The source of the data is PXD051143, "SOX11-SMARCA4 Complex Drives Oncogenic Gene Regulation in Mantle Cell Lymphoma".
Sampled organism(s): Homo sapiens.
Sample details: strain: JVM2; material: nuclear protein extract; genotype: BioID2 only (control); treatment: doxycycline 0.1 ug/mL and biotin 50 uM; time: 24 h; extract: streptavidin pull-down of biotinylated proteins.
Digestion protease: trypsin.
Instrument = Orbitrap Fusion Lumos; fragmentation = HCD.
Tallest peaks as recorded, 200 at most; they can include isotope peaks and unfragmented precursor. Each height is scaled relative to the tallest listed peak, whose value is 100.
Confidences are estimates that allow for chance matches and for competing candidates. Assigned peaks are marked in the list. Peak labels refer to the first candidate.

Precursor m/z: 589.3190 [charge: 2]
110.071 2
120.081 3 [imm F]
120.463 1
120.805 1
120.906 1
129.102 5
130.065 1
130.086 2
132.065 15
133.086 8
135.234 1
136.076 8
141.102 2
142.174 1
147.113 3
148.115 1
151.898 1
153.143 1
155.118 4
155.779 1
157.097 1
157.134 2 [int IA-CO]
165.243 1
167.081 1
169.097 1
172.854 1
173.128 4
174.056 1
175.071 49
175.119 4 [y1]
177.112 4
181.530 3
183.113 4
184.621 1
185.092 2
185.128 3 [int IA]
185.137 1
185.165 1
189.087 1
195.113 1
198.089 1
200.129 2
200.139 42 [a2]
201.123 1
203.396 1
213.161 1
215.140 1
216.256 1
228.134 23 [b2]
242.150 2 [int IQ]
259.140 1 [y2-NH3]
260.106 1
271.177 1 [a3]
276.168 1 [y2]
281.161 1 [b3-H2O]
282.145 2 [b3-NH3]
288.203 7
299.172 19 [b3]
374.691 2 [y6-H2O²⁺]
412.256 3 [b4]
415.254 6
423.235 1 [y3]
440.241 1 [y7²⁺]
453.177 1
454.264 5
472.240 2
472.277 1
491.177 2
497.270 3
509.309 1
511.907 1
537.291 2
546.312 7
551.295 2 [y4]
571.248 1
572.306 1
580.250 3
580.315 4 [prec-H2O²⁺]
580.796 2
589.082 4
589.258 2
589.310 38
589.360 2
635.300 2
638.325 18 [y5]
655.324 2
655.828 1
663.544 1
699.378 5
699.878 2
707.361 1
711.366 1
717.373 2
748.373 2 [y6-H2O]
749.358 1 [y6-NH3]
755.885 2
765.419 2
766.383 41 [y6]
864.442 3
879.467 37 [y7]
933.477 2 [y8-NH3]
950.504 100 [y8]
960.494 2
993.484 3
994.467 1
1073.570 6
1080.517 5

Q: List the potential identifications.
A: {"NIAIQSQFTR": "99%"}

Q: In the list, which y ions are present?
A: y1, y2, y3, y4, y5, y6, y7 and y8.

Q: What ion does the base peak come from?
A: The ion at m/z 950.504 is y8, corresponding to the last 8 residues (AIQSQFTR), charge 1+.

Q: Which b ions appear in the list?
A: b2, b3 and b4.

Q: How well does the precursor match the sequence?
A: A theoretical m/z of 589.3198 puts the error at -1.4 ppm.